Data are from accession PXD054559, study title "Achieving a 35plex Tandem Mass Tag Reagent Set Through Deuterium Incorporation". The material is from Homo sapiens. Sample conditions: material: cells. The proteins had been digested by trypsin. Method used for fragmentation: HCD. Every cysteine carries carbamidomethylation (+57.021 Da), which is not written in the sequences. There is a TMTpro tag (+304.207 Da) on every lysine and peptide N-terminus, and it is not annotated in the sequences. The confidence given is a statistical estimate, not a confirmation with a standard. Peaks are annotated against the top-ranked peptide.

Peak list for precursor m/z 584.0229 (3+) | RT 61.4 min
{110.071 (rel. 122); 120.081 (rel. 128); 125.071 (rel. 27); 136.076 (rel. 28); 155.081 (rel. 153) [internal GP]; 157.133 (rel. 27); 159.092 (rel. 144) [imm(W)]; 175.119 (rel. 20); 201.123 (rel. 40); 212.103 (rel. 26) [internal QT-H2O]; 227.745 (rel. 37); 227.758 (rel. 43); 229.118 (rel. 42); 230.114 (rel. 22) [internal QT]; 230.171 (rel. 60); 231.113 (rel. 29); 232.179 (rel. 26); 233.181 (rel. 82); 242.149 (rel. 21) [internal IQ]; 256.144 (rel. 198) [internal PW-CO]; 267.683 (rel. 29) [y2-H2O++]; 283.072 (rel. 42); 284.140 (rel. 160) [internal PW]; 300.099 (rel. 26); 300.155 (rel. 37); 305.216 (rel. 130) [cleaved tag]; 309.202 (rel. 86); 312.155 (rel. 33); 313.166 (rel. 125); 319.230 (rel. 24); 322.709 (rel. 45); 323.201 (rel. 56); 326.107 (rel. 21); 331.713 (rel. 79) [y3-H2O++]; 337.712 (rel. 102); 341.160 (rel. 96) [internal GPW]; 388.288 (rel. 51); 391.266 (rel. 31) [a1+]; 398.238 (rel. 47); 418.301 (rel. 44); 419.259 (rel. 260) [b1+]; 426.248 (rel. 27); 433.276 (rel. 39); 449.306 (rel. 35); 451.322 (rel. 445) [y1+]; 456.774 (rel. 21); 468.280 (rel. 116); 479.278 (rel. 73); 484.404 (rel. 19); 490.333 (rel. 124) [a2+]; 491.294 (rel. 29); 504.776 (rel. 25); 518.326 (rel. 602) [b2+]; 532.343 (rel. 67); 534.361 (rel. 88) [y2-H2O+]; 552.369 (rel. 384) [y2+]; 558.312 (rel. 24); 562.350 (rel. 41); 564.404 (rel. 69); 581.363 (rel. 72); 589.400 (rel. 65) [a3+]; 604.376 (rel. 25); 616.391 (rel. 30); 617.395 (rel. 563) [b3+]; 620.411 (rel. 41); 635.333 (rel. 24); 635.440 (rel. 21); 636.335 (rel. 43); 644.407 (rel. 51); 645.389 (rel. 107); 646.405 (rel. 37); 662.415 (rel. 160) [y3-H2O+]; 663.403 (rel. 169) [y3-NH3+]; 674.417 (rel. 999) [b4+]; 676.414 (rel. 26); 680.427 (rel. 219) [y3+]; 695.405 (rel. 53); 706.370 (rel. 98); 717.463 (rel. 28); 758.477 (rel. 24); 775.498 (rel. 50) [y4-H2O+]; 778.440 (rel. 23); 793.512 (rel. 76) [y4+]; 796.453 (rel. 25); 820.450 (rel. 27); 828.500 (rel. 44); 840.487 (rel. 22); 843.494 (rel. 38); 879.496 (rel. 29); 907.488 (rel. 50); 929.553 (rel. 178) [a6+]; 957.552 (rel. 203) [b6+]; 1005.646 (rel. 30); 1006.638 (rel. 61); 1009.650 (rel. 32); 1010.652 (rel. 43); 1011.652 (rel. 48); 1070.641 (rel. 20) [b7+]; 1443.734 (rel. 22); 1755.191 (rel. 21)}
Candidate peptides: {"NVVGPWIQTK": "99%"}
Modified residues: only the fixed ones
Formula: C69[13C]14H134N16[15N]4O20
Theoretical neutral mass: 1749.0434 Da
Error: +2.0 ppm
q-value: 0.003
Protein: Alpha-actinin-4 (ACTN4, O43707)
Termini: one end was not made by the enzyme
Stretches of unproven order: P5-W6